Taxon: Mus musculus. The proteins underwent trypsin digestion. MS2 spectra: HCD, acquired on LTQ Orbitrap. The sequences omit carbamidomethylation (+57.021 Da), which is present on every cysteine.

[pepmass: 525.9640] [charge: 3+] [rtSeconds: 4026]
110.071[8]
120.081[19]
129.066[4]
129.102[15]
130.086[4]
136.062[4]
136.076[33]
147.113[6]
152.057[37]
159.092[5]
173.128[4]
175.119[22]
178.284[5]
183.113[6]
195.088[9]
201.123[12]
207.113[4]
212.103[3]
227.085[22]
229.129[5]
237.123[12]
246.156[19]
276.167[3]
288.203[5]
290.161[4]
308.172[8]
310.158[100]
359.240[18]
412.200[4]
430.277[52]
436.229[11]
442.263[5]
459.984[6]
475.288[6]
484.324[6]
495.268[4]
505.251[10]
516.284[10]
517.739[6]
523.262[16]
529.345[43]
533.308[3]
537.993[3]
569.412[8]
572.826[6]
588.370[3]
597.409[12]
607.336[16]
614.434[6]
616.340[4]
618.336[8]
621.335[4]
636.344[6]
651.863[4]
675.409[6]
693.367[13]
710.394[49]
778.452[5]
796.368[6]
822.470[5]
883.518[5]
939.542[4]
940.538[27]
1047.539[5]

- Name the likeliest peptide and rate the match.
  {"HGLQSLGK[Biotin]VAIAR": "90%"}

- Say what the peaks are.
  - y4, 430.277
- y5, 529.345
- y7, 940.538
- y1, 175.119
- y2, 246.156
- y3, 359.240
- b5, 523.262
- b7, 693.367
- internal SL, 201.123
- b4, 436.229
- b5-H2O, 505.251
- b2, 195.088
- imm. H, 110.071
- b6-H2O, 618.336
- b3, 308.172
- b6, 636.344
- internal SL-H2O, 183.113
- y2-NH3, 229.129
- y6, 883.518
- b8, 1047.539
- y6^2, 442.263
- internal GK[Biotin], 412.200
- a5, 495.268
- internal SL-CO, 173.128
- b3-H2O, 290.161